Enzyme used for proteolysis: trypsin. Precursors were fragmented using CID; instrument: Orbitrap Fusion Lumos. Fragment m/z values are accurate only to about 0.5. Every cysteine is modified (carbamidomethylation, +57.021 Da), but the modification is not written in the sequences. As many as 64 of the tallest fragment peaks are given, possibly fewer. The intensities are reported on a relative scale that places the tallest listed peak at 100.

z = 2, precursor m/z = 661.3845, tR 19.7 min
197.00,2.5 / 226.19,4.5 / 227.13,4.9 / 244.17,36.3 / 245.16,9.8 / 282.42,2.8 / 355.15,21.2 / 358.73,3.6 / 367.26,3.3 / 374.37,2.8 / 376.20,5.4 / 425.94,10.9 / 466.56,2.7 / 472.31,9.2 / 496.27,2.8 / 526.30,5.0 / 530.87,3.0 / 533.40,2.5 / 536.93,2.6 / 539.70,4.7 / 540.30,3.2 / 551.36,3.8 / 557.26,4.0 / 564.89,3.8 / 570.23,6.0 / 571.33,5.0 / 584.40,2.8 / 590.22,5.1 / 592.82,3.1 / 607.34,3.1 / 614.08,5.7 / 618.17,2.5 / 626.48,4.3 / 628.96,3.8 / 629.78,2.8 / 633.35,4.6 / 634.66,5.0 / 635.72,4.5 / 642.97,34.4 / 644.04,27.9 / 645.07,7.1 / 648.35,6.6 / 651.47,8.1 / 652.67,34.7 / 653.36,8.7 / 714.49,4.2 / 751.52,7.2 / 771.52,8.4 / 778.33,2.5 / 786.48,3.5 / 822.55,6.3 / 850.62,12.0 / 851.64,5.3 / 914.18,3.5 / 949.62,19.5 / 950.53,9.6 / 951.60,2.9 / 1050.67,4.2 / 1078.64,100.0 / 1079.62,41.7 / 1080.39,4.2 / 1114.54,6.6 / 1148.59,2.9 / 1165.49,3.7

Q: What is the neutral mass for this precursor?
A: That works out to 1320.754 Da: (m/z − 1.00728) × 2.

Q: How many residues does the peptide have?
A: 12 amino acid residues.

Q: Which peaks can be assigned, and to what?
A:
244.17: y2 +PK
472.31: y4 +VE
771.52: y7 +TVV
551.36: b5
751.52: b7 +TV
850.62: b8 +V
425.94: b8++
949.62: b9 +V
1078.64: b10 +E
226.19: y2-H2O
227.13: y2-NH3
1148.59: y11-NH3
533.40: b5-H2O
822.55: a8
1050.67: a10
652.67: precursor-H2O++
851.64: b8 iso1
950.53: b9 iso1
1079.62: b10 iso1

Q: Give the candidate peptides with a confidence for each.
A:
  RGSHITVVVEPK	0.99